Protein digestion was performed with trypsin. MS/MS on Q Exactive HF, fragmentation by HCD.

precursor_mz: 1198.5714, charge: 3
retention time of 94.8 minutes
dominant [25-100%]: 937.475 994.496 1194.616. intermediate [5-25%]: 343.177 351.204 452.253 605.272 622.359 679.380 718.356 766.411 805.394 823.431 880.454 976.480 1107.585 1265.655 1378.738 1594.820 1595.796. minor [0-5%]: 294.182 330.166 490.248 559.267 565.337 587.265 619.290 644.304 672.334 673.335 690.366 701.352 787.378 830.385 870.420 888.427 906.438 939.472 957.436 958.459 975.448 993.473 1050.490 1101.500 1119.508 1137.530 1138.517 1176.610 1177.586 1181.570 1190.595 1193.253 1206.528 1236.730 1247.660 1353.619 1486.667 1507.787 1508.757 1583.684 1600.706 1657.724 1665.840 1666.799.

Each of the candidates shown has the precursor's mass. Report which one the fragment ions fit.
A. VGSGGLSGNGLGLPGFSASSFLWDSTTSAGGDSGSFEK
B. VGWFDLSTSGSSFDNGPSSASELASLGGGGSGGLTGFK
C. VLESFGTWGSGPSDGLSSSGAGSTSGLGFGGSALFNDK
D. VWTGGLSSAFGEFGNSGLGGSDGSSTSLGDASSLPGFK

(B)

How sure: 99%
Ions assigned: 294.182 y2, 330.166 SEL internal, 343.177 b3, 351.204 y3, 452.253 y4, 490.248 b4, 565.337 y5, 587.265 b5-H2O, 605.272 b5, 622.359 y6, 679.380 y7, 690.366 a6, 718.356 b6, 766.411 y8, 787.378 b7-H2O, 805.394 b7, 823.431 y9, 880.454 y10, 888.427 b8-H2O, 906.438 b8, 937.475 y11, 975.448 b9-H2O, 976.480 y12-H2O, 993.473 b9, 994.496 y12, 1050.490 b10, 1107.585 y13, 1119.508 b11-H2O, 1137.530 b11, 1176.610 y14-H2O, 1177.586 y14-NH3, 1194.616 y14, 1206.528 b12-H2O, 1247.660 y15-H2O, 1265.655 y15, 1353.619 b13-H2O, 1378.738 y16, 1486.667 b14, 1507.787 y17, 1583.684 b15-NH3, 1594.820 y18, 1600.706 b15, 1657.724 b16, 1665.840 y19